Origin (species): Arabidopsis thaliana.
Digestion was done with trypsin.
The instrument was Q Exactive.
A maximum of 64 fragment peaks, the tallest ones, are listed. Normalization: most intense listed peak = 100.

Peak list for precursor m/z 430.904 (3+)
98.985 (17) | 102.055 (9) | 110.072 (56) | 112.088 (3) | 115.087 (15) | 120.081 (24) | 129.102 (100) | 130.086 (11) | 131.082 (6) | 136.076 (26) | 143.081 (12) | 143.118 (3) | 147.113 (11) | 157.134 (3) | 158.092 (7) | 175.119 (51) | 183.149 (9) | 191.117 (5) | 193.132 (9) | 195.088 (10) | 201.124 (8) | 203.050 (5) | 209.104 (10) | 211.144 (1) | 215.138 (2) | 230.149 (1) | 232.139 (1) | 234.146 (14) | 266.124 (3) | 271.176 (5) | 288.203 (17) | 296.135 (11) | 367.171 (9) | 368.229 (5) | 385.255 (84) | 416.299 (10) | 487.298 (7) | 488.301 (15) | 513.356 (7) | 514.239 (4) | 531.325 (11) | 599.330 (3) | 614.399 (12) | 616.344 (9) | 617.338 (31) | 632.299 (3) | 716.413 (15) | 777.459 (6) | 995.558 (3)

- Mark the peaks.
  175.119 y1; 288.203 y2; 385.255 y3; 193.132 y3²⁺; 513.356 y4; 614.399 y5; 777.459 y6; 995.558 y8; 296.135 b3; 367.171 b4; 514.239 b5; 158.092 y1-NH3; 271.176 y2-NH3; 368.229 y3-NH3; 131.082 a2; 183.149 int PI-CO; 195.088 int GH; 209.104 int HA; 211.144 int PI; 230.149 int TK; 266.124 int GHA; 110.072 immonium H; 112.088 immonium R-NH3; 120.081 immonium F; 136.076 immonium Y

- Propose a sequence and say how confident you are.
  {"TGHAFYTKPIR": 0.99}